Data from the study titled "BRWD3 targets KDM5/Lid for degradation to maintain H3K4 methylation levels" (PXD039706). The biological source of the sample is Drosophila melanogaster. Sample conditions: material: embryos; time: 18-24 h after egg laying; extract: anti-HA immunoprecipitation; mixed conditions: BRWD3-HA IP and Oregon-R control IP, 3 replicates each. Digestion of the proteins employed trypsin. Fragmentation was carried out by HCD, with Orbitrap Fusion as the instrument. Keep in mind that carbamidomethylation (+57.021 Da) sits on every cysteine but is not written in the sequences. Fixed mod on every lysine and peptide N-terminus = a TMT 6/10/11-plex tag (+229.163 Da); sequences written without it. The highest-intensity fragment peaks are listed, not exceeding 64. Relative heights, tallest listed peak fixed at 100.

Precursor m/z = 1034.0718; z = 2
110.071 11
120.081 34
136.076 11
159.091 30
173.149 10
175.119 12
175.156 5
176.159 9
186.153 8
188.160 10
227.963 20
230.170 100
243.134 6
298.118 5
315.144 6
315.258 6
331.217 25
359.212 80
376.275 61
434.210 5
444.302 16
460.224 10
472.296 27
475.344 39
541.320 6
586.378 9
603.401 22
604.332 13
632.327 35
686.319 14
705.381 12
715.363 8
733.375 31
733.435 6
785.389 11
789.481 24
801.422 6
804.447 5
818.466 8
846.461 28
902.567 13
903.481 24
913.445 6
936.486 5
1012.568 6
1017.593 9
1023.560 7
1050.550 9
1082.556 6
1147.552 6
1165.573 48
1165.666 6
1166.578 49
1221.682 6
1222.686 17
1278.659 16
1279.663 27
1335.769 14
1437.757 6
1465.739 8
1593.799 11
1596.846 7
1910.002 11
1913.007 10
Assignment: EICTLGFDLWQVK (confidence 99%)
Formula: C90[13C]8H153N19[15N]2O25S | Calculated mass: 2066.1276 Da | Mass error: +0.7 ppm | Taxon: Drosophila melanogaster | Order not fixed by the main ion series: none
Assigned peaks:
cleaved tag 230.17
b1 359.21
y1 376.28
b8 13C 1166.58
b8 1165.57
y2 475.34
b3 632.33
F immonium 120.08
b4 733.38
W immonium 159.09
b5 846.46
b2 472.30
a1 331.22
y4 789.48
b6 903.48
y3 603.40
a2 444.30
b9 1278.66
y5 902.57
a3 604.33
a4 705.38
y6 1017.59
b7 1050.55
y3-NH3 586.38
b4-H2O 715.36
a5 818.47
internal WQ 315.14
y8 1221.68